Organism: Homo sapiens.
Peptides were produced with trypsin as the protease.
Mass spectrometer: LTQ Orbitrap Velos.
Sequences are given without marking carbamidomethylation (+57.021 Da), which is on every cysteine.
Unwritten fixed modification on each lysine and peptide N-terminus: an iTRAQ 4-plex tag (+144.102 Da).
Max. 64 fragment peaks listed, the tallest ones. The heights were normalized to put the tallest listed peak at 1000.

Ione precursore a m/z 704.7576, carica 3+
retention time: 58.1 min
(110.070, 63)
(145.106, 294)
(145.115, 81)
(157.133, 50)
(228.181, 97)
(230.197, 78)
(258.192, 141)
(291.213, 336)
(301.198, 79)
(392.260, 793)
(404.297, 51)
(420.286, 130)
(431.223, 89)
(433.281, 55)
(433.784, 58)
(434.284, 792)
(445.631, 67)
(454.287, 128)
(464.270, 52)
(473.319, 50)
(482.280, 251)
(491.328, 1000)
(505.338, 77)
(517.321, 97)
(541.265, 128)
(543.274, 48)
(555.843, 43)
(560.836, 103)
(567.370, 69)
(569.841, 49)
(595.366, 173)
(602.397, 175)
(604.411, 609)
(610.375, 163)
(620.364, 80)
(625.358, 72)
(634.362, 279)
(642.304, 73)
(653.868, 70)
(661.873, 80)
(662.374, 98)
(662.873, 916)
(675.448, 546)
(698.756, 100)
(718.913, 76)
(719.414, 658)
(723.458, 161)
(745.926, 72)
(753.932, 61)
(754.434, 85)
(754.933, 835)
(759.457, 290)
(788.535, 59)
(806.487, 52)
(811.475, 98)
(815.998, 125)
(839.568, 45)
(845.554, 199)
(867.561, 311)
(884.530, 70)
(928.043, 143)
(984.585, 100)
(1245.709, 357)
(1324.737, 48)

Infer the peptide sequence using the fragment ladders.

At charge 3+, a precursor m/z of 704.7576 gives a neutral mass of 2111.251 Da.

y ladder (C-terminus first), start = water + proton (19.018):
y1 291.213: +272.195 = K(+144.10)
y2 392.260: +101.047 = T
y3 491.328: +99.068 = V
y4 604.411: +113.083 = L/I
y5 675.448: +71.037 = A
y6 788.535: +113.087 = L/I
y7 845.554: +57.019 = G
y(n) 1245.709: +400.155 = residues not identified by this step
Between the last y ion and the whole peptide (MH+): 866.55 = residues not identified by this step

b ladder, read from the N-terminal end, beginning with a proton (1.007):
b1 258.192: +257.185 = L/I with the terminal +144.10
b3 482.280: +224.088 = possibly H + S
b4 595.366: +113.086 = L/I
b5 867.561: +272.195 = K(+144.10)
b(n) 1324.737: +457.176 = residues not identified by this step

What the steps support is L[224.088]LK[400.155]GLALVTK; they leave the rest open. Mass does not tell L from I, so L stands for either.

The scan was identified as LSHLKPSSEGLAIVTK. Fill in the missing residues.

224.088 Da is SH, whose residues add up to 224.091.
400.155 Da is PSSE, whose residues add up to 400.159.
Whole peptide: calculated 2111.268 Da, measured 2111.251.

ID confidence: 99%
Fragment ions: y1 (291.213), y2 (392.260), y3 (491.328), y4 (604.411), y5 (675.448), y6 (788.535), y7 (845.554), y11 (1245.709), y12²⁺ (759.457), y13²⁺ (815.998), y14²⁺ (884.530), y15²⁺ (928.043), b1 (258.192), b3 (482.280), b4 (595.366), b5 (867.561), b5²⁺ (434.284), b8²⁺ (569.841), b9²⁺ (634.362), b10 (1324.737), b10²⁺ (662.873), b11²⁺ (719.414), b12²⁺ (754.933), b13²⁺ (811.475), y3-H2O (473.319), b3-H2O (464.270), b7-H2O²⁺ (517.321), b8-H2O²⁺ (560.836), b9-H2O²⁺ (625.358), b10-H2O²⁺ (653.868), b12-H2O²⁺ (745.926), a1 (230.197), a3 (454.287), a4 (567.370), a5 (839.568), precursor-H2O³⁺ (698.756), SHLK internal (610.375), imm H (110.070), whole tag (145.106)